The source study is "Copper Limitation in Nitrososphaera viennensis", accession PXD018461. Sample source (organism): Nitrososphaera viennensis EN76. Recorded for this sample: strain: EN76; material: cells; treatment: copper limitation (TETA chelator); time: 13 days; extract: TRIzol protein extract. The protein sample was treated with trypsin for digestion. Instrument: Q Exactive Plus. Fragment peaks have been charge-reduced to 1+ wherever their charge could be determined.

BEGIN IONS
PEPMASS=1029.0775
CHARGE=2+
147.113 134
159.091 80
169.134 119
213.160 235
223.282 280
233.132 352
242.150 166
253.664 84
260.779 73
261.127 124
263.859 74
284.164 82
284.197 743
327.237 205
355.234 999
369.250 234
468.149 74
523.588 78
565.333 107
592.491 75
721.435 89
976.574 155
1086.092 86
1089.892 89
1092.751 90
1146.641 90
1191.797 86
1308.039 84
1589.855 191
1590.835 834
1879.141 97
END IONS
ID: IVAALPDMGNVAGIGLAYLAK 90%
Modifications: none | Calculated monoisotopic mass: 2056.1391 Da | Bonds covered: 7 of 20 | Species: Nitrososphaera viennensis | Observed mass: 2056.140 Da
Ion assignments: 147.11 [y1]; 565.33 [y5]; 976.57 [y10]; 1589.86 [y16]; 213.16 [b2]; 284.20 [b3]; 355.23 [b4]; 327.24 [a4]; 242.15 [internal VAA]